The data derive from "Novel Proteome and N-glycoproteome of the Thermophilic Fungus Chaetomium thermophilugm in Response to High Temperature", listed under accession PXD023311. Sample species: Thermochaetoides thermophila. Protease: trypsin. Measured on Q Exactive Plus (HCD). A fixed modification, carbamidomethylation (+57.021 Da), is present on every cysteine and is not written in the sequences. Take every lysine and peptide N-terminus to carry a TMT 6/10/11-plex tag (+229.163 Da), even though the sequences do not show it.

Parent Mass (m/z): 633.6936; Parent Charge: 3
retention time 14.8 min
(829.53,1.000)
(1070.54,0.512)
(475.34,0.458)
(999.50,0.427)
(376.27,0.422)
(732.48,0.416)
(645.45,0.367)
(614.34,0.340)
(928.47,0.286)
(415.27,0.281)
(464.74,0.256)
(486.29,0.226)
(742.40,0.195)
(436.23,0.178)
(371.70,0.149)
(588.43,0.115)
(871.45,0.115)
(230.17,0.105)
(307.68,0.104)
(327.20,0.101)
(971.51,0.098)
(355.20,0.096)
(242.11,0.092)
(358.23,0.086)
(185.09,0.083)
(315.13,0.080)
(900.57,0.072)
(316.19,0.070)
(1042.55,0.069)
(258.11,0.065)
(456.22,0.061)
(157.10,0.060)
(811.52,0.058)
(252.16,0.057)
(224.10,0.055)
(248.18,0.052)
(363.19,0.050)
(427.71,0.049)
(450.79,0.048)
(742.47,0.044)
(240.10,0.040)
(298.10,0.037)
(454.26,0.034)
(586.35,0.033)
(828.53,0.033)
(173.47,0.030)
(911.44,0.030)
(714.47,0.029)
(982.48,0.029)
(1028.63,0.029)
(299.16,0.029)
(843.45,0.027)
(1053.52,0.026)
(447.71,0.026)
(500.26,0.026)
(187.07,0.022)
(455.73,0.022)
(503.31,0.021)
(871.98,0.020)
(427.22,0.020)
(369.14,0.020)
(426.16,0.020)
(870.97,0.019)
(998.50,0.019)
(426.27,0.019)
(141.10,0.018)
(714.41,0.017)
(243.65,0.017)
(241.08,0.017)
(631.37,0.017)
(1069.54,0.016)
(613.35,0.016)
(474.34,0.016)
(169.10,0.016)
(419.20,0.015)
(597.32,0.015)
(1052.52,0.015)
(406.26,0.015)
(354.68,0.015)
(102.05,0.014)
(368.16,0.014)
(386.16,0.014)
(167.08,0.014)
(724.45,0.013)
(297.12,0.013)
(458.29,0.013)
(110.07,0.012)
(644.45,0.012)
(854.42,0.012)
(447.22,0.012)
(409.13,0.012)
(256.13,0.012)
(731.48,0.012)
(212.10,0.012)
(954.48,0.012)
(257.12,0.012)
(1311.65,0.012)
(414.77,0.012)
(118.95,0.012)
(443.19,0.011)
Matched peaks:
376.27: y1+
475.34: y2+
588.43: y3+
645.45: y4+
732.48: y5+
829.53: y6+
415.27: y6++
900.57: y7+
450.79: y7++
1028.63: y9+
358.23: b1+
486.29: b2+
614.34: b3+
742.40: b4+
871.45: b5+
928.47: b6+
999.50: b7+
1070.54: b8+
1311.65: b11+
714.47: y5-H2O+
811.52: y6-H2O+
406.26: y6-H2O++
597.32: b3-NH3+
854.42: b5-NH3+
911.44: b6-NH3+
982.48: b7-NH3+
1052.52: b8-H2O+
1053.52: b8-NH3+
458.29: a2+
586.35: a3+
714.41: a4+
843.45: a5+
971.51: a7+
1042.55: a8+
141.10: internal AP-CO
157.10: internal PS-CO
167.08: internal PS-H2O
169.10: internal AP
185.09: internal PS
187.07: internal EG
224.10: internal PSG-H2O
240.10: internal QE-H2O
242.11: internal PSG
256.13: internal APS
257.12: internal QQ
258.11: internal QE
297.12: internal QEG-H2O
315.13: internal QEG
355.20: internal PSGL
368.16: internal QQE-H2O
386.16: internal QQE
443.19: internal QQEG
454.26: internal PSGLV
102.05: immonium E
230.17: cleaved tag
Proposed sequence: QQQQEGAAPSGLVK 99%
Calculated monoisotopic mass: 1898.0627 Da | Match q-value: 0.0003 | Protein's organism: Chaetomium thermophilum | Measured neutral mass: 1898.059 Da | Order not shown by the fragments: none